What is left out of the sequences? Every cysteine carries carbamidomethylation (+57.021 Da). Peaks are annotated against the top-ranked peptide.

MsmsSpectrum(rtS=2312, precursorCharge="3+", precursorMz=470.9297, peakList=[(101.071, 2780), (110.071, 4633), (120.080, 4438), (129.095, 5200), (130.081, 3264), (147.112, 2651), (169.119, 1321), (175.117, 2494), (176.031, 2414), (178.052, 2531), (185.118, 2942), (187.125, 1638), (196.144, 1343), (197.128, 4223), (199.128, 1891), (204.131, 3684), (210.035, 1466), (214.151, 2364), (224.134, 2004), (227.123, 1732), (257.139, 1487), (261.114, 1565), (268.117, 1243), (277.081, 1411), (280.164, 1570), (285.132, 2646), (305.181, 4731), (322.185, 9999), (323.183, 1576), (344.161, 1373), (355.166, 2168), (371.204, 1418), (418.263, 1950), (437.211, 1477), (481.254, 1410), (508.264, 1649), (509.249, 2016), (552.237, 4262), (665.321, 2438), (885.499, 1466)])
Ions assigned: y3 = 305.181, Imm-H = 110.071, Imm-F = 120.080, y2 = 204.131, a1 = 101.071, y1 = 147.112, a2 = 214.151, b4-NH3 = 509.249, y4 = 418.263, b4-H2O = 508.264, y8 = 885.499, b3-H2O = 371.204
Best candidate: QLFHPEQLITGK [0.90]
PTMs: none | Calculated monoisotopic mass: 1409.7667 Da | Precursor error: +0.4 ppm | Explained intensity: 33% | Cleavages seen: 5 of 11 | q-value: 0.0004 | Observed mass: 1409.767 Da

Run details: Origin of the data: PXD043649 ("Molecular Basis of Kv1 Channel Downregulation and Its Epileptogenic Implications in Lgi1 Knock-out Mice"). Derived from Mus musculus. Proteolysis: trypsin. What were the spectra measured on? Q Exactive.